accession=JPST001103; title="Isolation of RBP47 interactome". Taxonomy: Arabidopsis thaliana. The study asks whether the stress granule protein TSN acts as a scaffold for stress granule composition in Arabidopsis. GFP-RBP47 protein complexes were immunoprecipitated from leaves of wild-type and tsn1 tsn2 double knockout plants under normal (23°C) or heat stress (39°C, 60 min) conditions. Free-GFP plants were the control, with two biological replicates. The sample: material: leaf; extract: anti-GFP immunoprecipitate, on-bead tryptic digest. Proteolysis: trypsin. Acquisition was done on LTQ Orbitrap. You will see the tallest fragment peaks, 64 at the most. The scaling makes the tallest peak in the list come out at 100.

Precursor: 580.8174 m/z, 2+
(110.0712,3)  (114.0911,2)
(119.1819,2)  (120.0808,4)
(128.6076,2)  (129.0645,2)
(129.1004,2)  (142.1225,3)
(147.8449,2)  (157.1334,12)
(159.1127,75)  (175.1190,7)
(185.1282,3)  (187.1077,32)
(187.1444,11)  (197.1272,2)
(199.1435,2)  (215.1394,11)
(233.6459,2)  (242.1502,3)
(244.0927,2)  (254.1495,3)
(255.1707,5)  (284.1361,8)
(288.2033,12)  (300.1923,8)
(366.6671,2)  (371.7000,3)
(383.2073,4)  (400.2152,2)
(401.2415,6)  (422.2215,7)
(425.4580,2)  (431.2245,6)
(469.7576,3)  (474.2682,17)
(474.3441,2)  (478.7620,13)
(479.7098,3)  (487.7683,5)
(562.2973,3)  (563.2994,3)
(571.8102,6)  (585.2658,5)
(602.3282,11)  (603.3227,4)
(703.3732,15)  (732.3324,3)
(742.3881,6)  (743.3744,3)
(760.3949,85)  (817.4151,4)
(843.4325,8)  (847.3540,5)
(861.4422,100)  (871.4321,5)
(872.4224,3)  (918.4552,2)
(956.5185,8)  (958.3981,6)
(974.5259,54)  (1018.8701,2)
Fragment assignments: y1 +R 175.1190, y2 +I 288.2033, y4 +GE 474.2682, y5 +Q 602.3282, y6 +T 703.3732, y7 +G 760.3949, y8 +T 861.4422, y8++ 431.2245, y9 +L 974.5259, y9++ 487.7683, b2 +SV 187.1077, b3 +L 300.1923, b4 +T 401.2415, y3-NH3 400.2152, y7-H2O 742.3881, y7-NH3 743.3744, y7-H2O++ 371.7000, y8-H2O 843.4325, y8-H2O++ 422.2215, y9-H2O 956.5185, y9-H2O++ 478.7620, a2 159.1127, precursor-H2O++ 571.8102, internal LT-CO 187.1444, internal LT-H2O 197.1272, internal LT 215.1394
Candidate: SVLTGTQGEIR (0.99)
Modified residues: none
Elemental formula: C48H85N15O18
Monoisotopic mass: 1159.6197 Da
Intensity explained: 81%
Cleavages seen: 8 of 10
Observed mass: 1159.620 Da
Specificity: one end was not made by the enzyme